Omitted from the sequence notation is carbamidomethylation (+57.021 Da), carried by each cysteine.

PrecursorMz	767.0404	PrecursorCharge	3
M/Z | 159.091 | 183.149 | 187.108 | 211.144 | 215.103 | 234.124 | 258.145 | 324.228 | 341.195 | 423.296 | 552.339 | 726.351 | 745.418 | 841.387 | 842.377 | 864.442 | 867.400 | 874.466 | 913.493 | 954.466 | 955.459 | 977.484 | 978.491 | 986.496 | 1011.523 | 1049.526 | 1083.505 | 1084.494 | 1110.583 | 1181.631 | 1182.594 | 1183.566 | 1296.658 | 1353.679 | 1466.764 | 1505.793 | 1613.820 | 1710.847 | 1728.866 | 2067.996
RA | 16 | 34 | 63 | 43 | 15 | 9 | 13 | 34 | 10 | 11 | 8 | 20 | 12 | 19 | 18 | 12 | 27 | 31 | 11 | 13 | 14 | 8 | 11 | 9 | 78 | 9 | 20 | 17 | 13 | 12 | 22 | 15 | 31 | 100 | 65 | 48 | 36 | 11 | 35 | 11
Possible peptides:
#1 DVNGWNFLGDAVHENLELTR (high, 99%)
Mods: none
Molecular formula: C101H151N29O33
Matched intensity: 51%
Cleavages seen: 10 of 19
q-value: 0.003
From protein: Subtilase family protein (SAMN05444388_101751, A0A1M5H8U8)
Residues: 128-147
Species: Flavobacterium johnsoniae
Peak assignments: 745.418 -> y(6) | 874.466 -> y(7) | 1011.523 -> y(8) | 1181.631 -> y(10) | 1296.658 -> y(11) | 1353.679 -> y(12) | 1466.764 -> y(13) | 1613.820 -> y(14) | 864.442 -> y(15)^2+ | 215.103 -> b(2) | 1710.847 -> y(15)-NH3 | 977.484 -> y(17)-NH3^2+ | 2067.996 -> y(18)-NH3 | 187.108 -> a(2) | 159.091 -> Imm-W

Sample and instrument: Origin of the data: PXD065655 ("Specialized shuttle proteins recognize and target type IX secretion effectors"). Sample: Flavobacterium johnsoniae. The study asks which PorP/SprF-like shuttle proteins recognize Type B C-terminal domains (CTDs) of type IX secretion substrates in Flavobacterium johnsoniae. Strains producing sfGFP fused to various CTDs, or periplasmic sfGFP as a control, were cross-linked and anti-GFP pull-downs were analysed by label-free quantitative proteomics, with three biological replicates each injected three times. Sample conditions: strain: CJ1827 (streptomycin-resistant derivative of ATCC 17061); material: cell lysate; medium: Casitone Yeast Extract (CYE); extract: anti-GFP co-immunoprecipitation after DSSO cross-linking. The proteins were cleaved with trypsin. Instrument: Q Exactive Plus. Peaks come from MaxQuant's processed lists, in which most multiply charged fragments are given as 1+.